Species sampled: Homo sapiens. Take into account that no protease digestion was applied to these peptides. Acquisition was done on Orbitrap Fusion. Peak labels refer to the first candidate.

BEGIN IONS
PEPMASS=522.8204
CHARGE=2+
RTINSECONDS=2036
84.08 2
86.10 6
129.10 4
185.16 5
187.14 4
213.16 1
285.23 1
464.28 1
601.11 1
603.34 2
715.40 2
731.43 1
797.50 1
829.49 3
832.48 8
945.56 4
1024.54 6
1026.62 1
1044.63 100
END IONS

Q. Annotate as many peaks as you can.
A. {"y5": 603.34, "y6": 731.43, "y7": 832.48, "y8": 945.56, "b2": 213.16, "b8^2": 464.28, "a2": 185.16, "parent": 1044.63, "imm(K-17)": 84.08, "imm(L/I)": 86.10}

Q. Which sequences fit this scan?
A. VITKKLEDV (prob. 99%)

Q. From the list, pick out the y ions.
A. y5, y6, y7 and y8.

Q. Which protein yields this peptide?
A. Tumor protein D52 (TPD52, P55327), residues 160 to 168.